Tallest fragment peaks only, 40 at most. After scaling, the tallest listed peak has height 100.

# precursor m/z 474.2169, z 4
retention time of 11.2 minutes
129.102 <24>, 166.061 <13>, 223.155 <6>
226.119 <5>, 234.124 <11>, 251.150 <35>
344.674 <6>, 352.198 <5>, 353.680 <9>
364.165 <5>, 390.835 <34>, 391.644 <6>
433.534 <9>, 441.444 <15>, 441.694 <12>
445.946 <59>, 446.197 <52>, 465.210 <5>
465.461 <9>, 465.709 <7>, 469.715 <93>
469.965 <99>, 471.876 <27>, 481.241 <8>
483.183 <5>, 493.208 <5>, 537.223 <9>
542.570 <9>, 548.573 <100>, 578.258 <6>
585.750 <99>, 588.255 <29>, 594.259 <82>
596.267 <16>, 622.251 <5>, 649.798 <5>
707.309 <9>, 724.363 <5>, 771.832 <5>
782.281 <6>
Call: IHTEDKPYKC[Carbamidomethyl]EEC[Carbamidomethyl]GK (confidence 99%)
Chemical formula: C79H124N22O28S2
Monoisotopic mass: 1892.8397 Da
Precursor mass error: -0.6 ppm
Matched intensity: 87%
Backbone bonds with an ion: 11 of 14
Measured neutral mass: 1892.838 Da
Residues the ladder does not order: Y8-K9, C13-K15
Interpreted peaks:
| m/z | ion |
|---|---|
| 129.102 | y1-H2O |
| 223.155 | a2 |
| 251.150 | b2 |
| 352.198 | b3 |
| 353.680 | b6-H2O²⁺ |
| 364.165 | y3 |
| 390.835 | y9³⁺ |
| 391.644 | y6²⁺ |
| 433.534 | y10³⁺ |
| 445.946 | y14⁴⁺ |
| 446.197 | y14⁴⁺+i |
| 469.715 | precursor-H2O⁴⁺ |
| 469.965 | precursor-NH3⁴⁺ |
| 471.876 | y11³⁺ |
| 481.241 | b4 |
| 483.183 | HTED internal |
| 493.208 | y4 |
| 537.223 | y8²⁺ |
| 548.573 | y13³⁺ |
| 578.258 | b5-H2O |
| 585.750 | y9²⁺ |
| 594.259 | y14³⁺ |
| 596.267 | b5 |
| 622.251 | y5 |
| 649.798 | y10²⁺ |
| 707.309 | y11²⁺ |
| 724.363 | b6 |
| 771.832 | y12²⁺ |
| 782.281 | y6 |

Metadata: Sample details: run type: standard. The fragmentation method was HCD. No biological sample was used; the peptides were synthesised.